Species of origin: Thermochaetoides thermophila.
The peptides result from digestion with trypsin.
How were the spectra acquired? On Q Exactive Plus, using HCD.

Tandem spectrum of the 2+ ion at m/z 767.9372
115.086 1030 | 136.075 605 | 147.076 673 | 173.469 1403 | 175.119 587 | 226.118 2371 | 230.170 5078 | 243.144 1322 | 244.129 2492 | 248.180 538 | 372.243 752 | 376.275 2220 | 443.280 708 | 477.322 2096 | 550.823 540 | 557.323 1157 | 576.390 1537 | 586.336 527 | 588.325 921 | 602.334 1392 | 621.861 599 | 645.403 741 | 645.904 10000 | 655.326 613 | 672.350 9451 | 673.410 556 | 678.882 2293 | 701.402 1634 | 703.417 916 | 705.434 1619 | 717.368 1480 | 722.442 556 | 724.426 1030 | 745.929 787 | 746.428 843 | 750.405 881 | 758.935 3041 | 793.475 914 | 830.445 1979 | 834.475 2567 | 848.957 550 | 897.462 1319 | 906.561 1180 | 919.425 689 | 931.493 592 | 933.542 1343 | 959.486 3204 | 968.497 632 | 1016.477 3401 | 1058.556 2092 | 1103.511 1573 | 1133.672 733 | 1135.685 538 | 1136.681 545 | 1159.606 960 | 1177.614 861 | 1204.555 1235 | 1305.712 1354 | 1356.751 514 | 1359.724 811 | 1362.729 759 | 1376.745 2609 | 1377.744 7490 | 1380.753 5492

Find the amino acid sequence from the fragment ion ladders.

Neutral mass 1533.860 Da (precursor m/z 767.9372, 2+).

The y series goes from the C-terminus, and its starting value is water plus a proton (19.018):
y1 376.275: +357.257 = K(+229.16)
y2 477.322: +101.047 = T
y3 576.390: +99.068 = V
y4 705.434: +129.044 = E
y5 834.475: +129.041 = E
y6 933.542: +99.067 = V
From the final y ion to the full peptide (MH+): 601.33 = a gap, left open

b ions: N-terminus first, starting mass one proton (1.007):
b? 602.334: +601.327 = a gap, left open
b? 701.402: +99.068 = V
b? 830.445: +129.043 = E
b? 959.486: +129.041 = E
b? 1058.556: +99.070 = V
b? 1159.606: +101.050 = T
MH+ less water exceeds the last b ion by 357.25, corresponding to K(+229.16)

Putting the steps together: (601.327 Da)VEEVTK[TMT6plex]. This is not a full sequence.

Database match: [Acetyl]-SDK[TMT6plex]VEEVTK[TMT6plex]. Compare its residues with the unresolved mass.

- [Acetyl]-SDK[TMT6plex]: calculated 601.327, observed 601.327
Whole peptide: calculated 1533.866 Da, measured 1533.860.

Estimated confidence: very strong
Peak identities: intact tag (230.170); y1 (376.275); y2 (477.322); y3 (576.390); b3 (602.334); y7(2+) (645.904); a4 (673.410); b4 (701.402); y8(2+) (703.417); y4 (705.434); prec-H2O(2+) (758.935); b5 (830.445); y5 (834.475); a6 (931.493); y6 (933.542); b6 (959.486); b7 (1058.556); b8 (1159.606)
Apparently also in the isolation window: [TMT6plex]-AAANDPQAQTSPSDEGWVAR (3+), giving y1 (175.119); b2 (372.243); b3 (443.280); b4 (557.323); y5 (588.325); b5 (672.350); y6 (717.368); b7 (897.462); y8 (919.425); b8 (968.497); y9 (1016.477); y10 (1103.511); y11 (1204.555)